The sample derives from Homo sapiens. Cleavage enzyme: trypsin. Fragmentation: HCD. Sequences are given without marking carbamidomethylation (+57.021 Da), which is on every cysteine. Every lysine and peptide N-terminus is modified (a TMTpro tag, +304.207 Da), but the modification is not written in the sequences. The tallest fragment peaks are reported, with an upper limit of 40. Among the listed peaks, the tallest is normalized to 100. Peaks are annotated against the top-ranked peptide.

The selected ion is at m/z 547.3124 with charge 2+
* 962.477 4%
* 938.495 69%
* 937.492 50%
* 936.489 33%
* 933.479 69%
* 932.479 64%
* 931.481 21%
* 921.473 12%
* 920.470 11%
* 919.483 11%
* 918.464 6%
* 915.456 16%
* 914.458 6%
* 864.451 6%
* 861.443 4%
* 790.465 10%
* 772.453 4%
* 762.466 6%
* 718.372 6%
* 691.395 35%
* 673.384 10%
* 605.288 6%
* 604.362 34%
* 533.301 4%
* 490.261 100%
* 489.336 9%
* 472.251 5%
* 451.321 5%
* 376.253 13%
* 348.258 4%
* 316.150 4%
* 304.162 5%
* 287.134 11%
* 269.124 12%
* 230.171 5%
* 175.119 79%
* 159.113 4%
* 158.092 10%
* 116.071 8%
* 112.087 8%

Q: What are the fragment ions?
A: y1 (175.119), y2 (304.162), y4 (490.261), y5 (605.288), y6 (718.372), b1 (376.253), b2 (489.336), b3 (604.362), b4 (691.395), b5 (790.465), y1-NH3 (158.092), y2-NH3 (287.134), y4-H2O (472.251), b4-H2O (673.384), b5-H2O (772.453), a1 (348.258), a5 (762.466), int LDS (316.150), imm. R-NH3 (112.087)

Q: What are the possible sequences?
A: ALDSVER (prob. 99%)

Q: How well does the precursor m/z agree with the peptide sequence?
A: Compared with the calculated m/z (547.3123), the error amounts to +0.2 ppm.